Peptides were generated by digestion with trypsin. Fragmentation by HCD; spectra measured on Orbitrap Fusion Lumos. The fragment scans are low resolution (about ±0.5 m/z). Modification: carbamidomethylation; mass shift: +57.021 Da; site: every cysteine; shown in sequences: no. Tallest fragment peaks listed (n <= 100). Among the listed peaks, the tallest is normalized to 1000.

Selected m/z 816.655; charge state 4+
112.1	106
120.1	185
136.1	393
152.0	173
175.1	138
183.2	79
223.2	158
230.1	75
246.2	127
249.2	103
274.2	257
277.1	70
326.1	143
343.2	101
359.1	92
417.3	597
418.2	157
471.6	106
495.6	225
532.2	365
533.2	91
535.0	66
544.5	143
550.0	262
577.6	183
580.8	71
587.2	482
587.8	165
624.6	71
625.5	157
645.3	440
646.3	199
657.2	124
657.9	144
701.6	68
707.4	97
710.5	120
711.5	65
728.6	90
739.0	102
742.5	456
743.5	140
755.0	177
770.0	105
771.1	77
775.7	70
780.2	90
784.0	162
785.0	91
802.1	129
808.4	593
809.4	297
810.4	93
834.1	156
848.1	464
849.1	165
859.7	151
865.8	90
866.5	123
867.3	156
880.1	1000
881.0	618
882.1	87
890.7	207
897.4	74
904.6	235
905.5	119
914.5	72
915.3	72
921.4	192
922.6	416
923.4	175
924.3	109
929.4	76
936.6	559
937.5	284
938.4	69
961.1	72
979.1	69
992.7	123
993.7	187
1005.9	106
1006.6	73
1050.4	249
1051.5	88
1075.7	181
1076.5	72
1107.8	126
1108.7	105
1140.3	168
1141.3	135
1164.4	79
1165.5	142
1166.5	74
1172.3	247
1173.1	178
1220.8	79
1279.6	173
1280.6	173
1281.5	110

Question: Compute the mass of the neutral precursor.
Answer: It is 3262.591 Da, since (m/z − 1.00728) × 4 gives that value.

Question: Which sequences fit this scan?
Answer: RFPLHEM(ox)RDDVAFQIINDELYLDGNAR (confident)

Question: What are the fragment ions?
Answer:
120.1: immonium F
136.1: immonium Y
175.1: y1
246.2: y2
343.2: y3-NH3
417.3: y4
418.2: y4 13C
532.2: y5
533.2: y5 13C
587.2: b14³⁺
645.3: y6
646.3: y6 13C
742.5: b12²⁺
808.4: y7
809.4: y7 13C
880.1: b14²⁺
921.4: y8
936.6: b15²⁺
1050.4: y9 or b17²⁺
1107.8: b18²⁺
1165.5: y10
1166.5: y10 13C
1172.3: b19²⁺
1279.6: y11
1280.6: y11 13C